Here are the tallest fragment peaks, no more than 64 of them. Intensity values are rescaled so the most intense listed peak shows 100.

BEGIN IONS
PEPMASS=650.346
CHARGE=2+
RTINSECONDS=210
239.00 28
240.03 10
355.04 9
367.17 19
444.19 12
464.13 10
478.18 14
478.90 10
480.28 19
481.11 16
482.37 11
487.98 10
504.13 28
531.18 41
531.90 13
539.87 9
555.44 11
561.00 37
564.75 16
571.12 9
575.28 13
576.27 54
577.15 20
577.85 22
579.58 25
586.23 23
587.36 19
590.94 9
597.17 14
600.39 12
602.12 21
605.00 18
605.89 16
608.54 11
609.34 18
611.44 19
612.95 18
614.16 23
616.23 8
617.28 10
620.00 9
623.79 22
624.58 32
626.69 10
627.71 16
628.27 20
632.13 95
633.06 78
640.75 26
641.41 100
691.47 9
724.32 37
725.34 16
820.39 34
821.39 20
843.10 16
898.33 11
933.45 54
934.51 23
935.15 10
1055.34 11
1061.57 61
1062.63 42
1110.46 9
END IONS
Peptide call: THKIEDGTLASK
Reliability: 0.99
Molecular formula: C55H94N16O20
Monoisotopic mass: 1298.6830 Da
Bonds covered: 5 of 11
Taxon: Homo sapiens
Peptide ends: one end was not made by the enzyme
Order taken from the database: T1-H2, G7-K12
Assigned peaks: 576.27 y6; 691.47 y7; 820.39 y8; 933.45 y9; 1061.57 y10; 531.18 y10(2+); 239.00 b2; 367.17 b3; 480.28 b4; 609.34 b5; 724.32 b6; 641.41 precursor-H2O(2+); 577.15 y6 M+1; 725.34 b6 M+1; 821.39 y8 M+1; 934.51 y9 M+1; 1062.63 y10 M+1

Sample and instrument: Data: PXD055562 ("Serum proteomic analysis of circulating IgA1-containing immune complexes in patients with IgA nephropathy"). Taxon: Homo sapiens. Proteins were digested with trypsin. Instrument: LTQ Orbitrap Velos. Fragment tolerance: 0.5 m/z.